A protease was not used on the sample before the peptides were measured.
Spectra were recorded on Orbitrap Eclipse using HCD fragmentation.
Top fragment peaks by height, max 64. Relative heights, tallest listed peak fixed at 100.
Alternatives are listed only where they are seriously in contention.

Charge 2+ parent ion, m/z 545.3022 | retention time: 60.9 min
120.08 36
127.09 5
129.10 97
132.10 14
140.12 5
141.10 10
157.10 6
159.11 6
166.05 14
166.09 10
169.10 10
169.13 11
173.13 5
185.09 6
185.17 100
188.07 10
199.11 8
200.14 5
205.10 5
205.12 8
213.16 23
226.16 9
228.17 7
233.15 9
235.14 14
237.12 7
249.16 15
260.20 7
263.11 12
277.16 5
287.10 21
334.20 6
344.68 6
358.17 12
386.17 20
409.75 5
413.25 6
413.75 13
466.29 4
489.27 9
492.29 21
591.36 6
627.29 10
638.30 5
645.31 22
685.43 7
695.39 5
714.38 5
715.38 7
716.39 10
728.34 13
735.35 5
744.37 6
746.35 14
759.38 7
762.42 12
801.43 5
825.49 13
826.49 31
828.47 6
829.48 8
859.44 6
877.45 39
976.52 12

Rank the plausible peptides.
1. IVDGNVKMTL 0.99

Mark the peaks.
y1 (132.10), a2 (185.17), b2 (213.16), y2 (233.15), internal DGN (287.10), internal VDGN (386.17), y4 (492.29), y5 (591.36), y7 (762.42), y8-H2O (859.44), y8 (877.45), y9 (976.52)

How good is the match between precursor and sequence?
By calculation the m/z is 545.3023, which means an error of -0.1 ppm.

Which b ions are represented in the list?
b2.